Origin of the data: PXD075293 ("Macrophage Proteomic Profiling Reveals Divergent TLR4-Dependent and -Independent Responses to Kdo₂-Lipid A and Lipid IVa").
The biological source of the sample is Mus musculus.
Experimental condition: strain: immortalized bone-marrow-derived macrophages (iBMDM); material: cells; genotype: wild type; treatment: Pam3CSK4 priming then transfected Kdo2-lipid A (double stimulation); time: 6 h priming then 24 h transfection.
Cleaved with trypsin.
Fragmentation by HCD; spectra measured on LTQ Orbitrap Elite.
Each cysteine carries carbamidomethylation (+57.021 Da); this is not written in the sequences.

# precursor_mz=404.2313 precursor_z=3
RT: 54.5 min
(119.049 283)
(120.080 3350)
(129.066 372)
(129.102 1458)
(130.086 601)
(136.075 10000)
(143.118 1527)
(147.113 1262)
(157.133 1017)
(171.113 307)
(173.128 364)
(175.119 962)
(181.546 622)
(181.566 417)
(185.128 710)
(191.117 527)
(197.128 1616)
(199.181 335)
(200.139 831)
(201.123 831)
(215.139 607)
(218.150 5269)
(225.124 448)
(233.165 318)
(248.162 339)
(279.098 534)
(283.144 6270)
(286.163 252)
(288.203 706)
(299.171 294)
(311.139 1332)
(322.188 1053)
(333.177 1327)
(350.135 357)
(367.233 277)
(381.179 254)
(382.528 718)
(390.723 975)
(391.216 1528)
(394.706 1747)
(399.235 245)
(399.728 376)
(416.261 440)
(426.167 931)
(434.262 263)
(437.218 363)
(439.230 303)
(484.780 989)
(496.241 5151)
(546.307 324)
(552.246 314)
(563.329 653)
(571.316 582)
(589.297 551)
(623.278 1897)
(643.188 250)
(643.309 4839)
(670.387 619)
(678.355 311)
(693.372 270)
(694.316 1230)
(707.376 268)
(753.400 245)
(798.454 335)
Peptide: ELGIQVHSVTK (90%)
Theoretical neutral mass: 1209.6717 Da | Mass error: +0.3 ppm | Protein match: Probable ATP-dependent RNA helicase DDX27 (Ddx27, Q921N6) | Location: 266-276 | Residues whose order the peaks leave open: E1-L2, G3-I4, S8-V9
Labelled peaks: 129.102 y1-H2O, 130.086 y1-NH3, 147.113 y1, 215.139 a2, 225.124 b2-H2O, 248.162 y2, 286.163 y5²⁺, 390.723 y7-H2O²⁺, 391.216 y7-NH3²⁺, 399.728 y7²⁺, 434.262 y4, 484.780 y9²⁺, 571.316 y5, 670.387 y6, 798.454 y7